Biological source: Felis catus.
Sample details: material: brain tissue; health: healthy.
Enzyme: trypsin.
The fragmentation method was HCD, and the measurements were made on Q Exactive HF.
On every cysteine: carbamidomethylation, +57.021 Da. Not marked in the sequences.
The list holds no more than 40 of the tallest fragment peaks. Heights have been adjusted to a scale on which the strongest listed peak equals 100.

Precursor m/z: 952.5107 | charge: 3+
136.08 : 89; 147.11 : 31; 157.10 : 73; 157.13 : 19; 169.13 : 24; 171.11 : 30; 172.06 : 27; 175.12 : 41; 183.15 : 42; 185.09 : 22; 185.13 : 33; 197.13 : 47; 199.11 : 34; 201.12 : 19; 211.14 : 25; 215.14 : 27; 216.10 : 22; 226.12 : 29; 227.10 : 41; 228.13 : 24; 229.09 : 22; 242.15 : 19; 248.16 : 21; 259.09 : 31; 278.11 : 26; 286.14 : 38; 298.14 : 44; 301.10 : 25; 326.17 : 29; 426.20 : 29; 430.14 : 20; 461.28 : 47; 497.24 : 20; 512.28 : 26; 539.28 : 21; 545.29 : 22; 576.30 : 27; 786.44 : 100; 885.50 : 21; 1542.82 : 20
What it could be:
  GVEITGFPEAQALGLEVFHAGTALKDGK [60%]
Measured neutral mass: 2854.510 Da
Peaks accounted for: 147.11 (y1), 1542.82 (y15), 157.10 (b2), 286.14 (b3), 539.28 (b6-H2O)